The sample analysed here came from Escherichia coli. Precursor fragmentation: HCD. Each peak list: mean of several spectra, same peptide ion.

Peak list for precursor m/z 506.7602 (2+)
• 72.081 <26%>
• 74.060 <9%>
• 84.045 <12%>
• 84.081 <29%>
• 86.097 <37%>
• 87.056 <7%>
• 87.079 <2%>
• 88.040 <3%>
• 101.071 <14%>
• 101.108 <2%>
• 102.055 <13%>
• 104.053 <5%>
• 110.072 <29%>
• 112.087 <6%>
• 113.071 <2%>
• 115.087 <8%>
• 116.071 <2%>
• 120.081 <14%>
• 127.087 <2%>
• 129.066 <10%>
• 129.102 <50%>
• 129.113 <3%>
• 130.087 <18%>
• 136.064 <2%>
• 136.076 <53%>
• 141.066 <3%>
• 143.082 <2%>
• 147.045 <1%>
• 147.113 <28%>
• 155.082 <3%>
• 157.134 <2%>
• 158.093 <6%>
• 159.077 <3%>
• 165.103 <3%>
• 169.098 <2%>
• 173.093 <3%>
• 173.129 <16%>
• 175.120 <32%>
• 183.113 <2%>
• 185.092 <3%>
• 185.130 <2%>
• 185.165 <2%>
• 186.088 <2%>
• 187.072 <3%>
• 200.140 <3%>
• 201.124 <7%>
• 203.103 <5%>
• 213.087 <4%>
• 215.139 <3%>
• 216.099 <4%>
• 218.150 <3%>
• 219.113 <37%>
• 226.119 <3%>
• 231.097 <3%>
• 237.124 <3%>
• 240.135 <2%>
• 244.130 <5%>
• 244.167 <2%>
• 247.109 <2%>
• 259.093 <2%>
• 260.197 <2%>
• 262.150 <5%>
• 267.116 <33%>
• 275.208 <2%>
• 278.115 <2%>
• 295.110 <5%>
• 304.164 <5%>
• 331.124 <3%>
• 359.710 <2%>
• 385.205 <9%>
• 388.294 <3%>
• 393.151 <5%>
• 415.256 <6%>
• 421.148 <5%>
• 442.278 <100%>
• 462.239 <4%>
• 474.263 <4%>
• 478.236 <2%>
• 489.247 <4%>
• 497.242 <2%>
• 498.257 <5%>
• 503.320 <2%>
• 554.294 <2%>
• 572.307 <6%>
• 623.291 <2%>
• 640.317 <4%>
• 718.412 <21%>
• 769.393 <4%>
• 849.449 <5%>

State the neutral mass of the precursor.
1011.506 Da = 2 × (m/z − 1.00728).

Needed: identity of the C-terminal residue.
K, lysine.

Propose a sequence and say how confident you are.
YMSQDKIK
Posterior probability: 99%

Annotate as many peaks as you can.
  84.045 immonium Q-NH3
  84.081 immonium K-NH3
  86.097 immonium L/I
  88.040 immonium D
  101.071 immonium Q
  101.108 immonium K
  104.053 immonium M
  129.102 y1-H2O
  130.087 y1-NH3
  136.076 immonium Y
  147.113 y1
  260.197 y2
  267.116 a2
  295.110 b2
  331.124 internal SQD
  359.710 y6++
  388.294 y3
  503.320 y4
  718.412 y6
  849.449 y7

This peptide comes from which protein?
Beta-1,6-galactofuranosyltransferase WbbI (wbbI, P37749), residues 132 to 139.

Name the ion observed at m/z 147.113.
Peak at m/z 147.113, assigned y1: the last residue (K), charge 1+.